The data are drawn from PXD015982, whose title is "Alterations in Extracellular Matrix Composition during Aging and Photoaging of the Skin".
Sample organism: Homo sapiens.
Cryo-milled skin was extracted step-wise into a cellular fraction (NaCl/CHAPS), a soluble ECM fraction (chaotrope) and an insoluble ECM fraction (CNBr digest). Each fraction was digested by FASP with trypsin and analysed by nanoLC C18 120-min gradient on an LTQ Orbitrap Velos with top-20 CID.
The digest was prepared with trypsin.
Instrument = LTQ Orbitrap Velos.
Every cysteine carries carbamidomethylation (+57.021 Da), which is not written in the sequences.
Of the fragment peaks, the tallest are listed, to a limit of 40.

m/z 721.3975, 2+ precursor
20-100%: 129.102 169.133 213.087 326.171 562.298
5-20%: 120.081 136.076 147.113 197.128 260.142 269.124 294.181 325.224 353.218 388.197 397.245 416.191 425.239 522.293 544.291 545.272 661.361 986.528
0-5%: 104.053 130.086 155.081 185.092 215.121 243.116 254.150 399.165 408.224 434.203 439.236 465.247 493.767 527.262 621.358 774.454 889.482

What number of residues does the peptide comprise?
A total of 13 residues.

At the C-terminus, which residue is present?
The residue is lysine (K).

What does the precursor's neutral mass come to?
Computed: 1440.780 Da. Method: (m/z − 1.00728) × 2.

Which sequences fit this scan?
  MKPVPDLVPGNFK	very high

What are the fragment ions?
y(1): 147.113
y(2): 294.181
y(3): 408.224
y(4): 465.247
y(5): 562.298
y(6): 661.361
y(7): 774.454
y(8): 889.482
y(9): 986.528
y(9)²⁺: 493.767
b(2): 260.142
y(1)-H2O: 129.102
y(1)-NH3: 130.086
y(5)-NH3: 545.272
b(2)-NH3: 243.116
b(4)-NH3: 439.236
internal VPG: 254.150
internal PGN: 269.124
internal KPV: 325.224
internal PDL: 326.171
internal PGNF: 416.191
internal VPDL: 425.239
internal PVPDL: 522.293
internal PVPDLV: 621.358
imm. M: 104.053
imm. F: 120.081